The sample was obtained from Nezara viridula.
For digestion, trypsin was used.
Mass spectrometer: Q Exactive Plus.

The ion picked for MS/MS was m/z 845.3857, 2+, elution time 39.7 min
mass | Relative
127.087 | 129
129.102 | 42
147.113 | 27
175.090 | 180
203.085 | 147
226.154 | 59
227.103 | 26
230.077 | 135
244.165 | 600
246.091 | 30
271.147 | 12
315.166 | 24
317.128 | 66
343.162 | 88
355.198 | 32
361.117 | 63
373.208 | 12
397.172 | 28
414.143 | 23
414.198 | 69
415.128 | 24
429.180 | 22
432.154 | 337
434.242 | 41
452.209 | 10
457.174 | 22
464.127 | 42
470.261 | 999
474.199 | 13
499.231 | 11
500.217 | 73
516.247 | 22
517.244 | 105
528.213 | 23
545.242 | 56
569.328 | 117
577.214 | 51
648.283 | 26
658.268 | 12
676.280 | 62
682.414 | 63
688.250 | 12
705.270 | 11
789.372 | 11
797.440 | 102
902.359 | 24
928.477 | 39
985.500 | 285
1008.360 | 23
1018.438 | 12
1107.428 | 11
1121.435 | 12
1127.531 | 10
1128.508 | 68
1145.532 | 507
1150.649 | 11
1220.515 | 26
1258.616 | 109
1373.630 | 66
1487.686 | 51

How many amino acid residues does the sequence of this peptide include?
It contains 15 residues.

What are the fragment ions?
{"129.102": "y1-H2O", "147.113": "y1", "175.090": "a2", "203.085": "b2", "226.154": "y2-H2O", "227.103": "PE internal", "230.077": "ND internal", "244.165": "y2", "246.091": "MN internal", "317.128": "b3", "343.162": "NDI internal", "355.198": "y3-H2O", "361.117": "MND internal", "373.208": "y3", "414.143": "b4-H2O", "415.128": "b4-NH3", "432.154": "b4", "464.127": "C(+57.02)GMD internal", "470.261": "y4", "474.199": "MNDI internal", "517.244": "a5", "528.213": "b5-NH3", "545.242": "b5", "569.328": "y5", "682.414": "y6", "705.270": "b6", "797.440": "y7", "928.477": "y8", "985.500": "y9", "1008.360": "b9", "1121.435": "b10", "1127.531": "y10-H2O", "1128.508": "y10-NH3", "1145.532": "y10", "1220.515": "b11", "1258.616": "y11", "1487.686": "y13"}

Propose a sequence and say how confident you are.
AMNDIC(+57.02)GMDLVPEPK, probability 99%

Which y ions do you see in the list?
y1, y2, y3, y4, y5, y6, y7, y8, y9, y10, y11 and y13.

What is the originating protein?
Cytochrome c oxidase subunit 5A, mitochondrial (NEZAVI_LOCUS4396, A0A9P0GZU0), residues 60 to 74.

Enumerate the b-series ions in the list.
b2, b3, b4, b5, b6, b9, b10 and b11.